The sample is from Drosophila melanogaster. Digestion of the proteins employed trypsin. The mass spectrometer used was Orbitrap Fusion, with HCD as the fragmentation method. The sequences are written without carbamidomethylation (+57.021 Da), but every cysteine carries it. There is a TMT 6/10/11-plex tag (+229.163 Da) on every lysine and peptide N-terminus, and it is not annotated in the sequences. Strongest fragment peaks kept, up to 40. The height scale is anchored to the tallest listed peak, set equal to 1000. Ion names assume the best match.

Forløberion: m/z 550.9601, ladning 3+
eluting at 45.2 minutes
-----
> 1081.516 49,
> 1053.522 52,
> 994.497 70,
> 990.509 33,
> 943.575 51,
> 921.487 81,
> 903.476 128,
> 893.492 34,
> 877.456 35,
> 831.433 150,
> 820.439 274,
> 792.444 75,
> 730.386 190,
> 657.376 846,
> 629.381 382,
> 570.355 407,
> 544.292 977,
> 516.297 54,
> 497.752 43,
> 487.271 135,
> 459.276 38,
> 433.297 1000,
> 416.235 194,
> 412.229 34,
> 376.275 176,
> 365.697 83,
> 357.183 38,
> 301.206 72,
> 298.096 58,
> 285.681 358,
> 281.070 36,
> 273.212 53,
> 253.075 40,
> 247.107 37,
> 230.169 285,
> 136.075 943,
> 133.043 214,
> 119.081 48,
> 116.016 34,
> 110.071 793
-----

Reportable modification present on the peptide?
No, none to report.

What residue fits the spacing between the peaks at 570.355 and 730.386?
The gap equals 160.031 and corresponds to cysteine (C) with carbamidomethylation, which has a residue mass of 160.031.

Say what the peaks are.
imm. H = 110.07, imm. C(cam) = 133.04, imm. Y = 136.08, tag ion = 230.17, a1+ = 273.21, y3++ = 285.68, internal CH = 298.10, b1+ = 301.21, y4-NH3++ = 357.18, y4++ = 365.70, y1+ = 376.28, b2+ = 416.24, y2+ = 433.30, a3+ = 459.28, b3+ = 487.27, y6++ = 497.75, a4+ = 516.30, b4+ = 544.29, y3+ = 570.36, a5+ = 629.38, b5+ = 657.38, y4+ = 730.39, a6+ = 792.44, b6+ = 820.44, y5+ = 831.43, a7+ = 893.49, b7-H2O+ = 903.48, b7+ = 921.49, y6+ = 994.50, a8+ = 1053.52, b8+ = 1081.52

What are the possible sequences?
#1 ADAGIYTCHGK (99%)